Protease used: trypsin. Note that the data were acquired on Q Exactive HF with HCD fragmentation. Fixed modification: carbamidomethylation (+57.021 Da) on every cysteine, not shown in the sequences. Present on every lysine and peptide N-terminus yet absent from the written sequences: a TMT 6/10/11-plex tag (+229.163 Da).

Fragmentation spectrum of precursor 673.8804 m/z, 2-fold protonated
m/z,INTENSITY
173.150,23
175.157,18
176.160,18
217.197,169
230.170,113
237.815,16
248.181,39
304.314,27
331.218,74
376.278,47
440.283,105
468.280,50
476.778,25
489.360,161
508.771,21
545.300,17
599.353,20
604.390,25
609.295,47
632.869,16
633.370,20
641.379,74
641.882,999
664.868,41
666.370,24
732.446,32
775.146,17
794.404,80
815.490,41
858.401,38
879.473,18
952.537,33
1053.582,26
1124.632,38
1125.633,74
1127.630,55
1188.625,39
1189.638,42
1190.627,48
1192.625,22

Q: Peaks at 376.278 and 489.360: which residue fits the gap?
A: The gap equals 113.082 and corresponds to leucine or isoleucine (L/I), which has a residue mass of 113.084.

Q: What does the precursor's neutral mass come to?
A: 1345.746 Da. Working: subtract the proton mass 1.00728 from the m/z, then multiply by 2.

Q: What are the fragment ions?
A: 376.278 [y1 +K], 489.360 [y2 +L], 604.390 [y3 +D], 732.446 [y4 +Q], 879.473 [y5 +M[Oxidation]], 508.771 [y6(2+) +H], 331.218 [b1 +T], 468.280 [b2 +H], 858.401 [b5 +M[Oxidation]QD], 952.537 [y6-CH4SO], 476.778 [y6-CH4SO(2+)], 794.404 [b5-CH4SO], 440.283 [a2], 641.882 [precursor-CH4SO(2+)], 664.868 [precursor-H2O(2+)], 230.170 [cleaved tag]

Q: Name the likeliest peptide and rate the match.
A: THM[Oxidation]QDLK
Match confidence: firm

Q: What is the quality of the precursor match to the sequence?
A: Taking 673.8788 as the calculated m/z, the error equals +2.4 ppm.

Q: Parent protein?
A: Septin-4 (Septin4, A0A096MJN4), residues 371 to 377; the same sequence is also encoded elsewhere (other genes: 7).

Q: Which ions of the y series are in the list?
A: y1, y2, y3, y4, y5 and y6.

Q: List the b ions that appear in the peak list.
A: b1, b2 and b5.